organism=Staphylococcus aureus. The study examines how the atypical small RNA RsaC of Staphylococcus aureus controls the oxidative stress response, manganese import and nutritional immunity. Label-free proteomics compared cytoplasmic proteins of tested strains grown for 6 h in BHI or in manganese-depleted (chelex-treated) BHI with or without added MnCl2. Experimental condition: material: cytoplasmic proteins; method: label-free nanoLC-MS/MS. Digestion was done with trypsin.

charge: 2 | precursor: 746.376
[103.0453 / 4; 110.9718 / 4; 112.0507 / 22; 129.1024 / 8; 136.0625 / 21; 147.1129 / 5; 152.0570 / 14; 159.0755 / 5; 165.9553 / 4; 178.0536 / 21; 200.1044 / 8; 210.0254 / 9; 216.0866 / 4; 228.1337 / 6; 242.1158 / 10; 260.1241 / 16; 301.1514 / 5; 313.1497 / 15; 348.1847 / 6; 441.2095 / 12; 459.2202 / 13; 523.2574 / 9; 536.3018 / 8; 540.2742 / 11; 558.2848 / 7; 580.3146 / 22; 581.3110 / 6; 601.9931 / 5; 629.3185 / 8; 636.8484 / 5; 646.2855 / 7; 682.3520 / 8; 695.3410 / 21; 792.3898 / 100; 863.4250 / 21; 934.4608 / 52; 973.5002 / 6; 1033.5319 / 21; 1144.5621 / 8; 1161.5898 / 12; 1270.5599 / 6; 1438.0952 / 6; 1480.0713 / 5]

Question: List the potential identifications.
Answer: {"TGTAQVAAPN[+0.9840]GGGYVK": "98%"}

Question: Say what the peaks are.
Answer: y8 = 792.3898, y10 = 934.4608, y6 = 580.3146, y7 = 695.3410, y9 = 863.4250, y11 = 1033.5319, b3 = 260.1241, b4-H2O = 313.1497, b5 = 459.2202, b5-H2O = 441.2095, y12 = 1161.5898, b6-H2O = 540.2742, b3-H2O = 242.1158, int. AQ = 200.1044, b7 = 629.3185, y12-NH3 = 1144.5621, y1-H2O = 129.1024, b8-H2O = 682.3520, b6 = 558.2848, int. QV = 228.1337, int. TAQ = 301.1514, b2 = 159.0755, y1 = 147.1129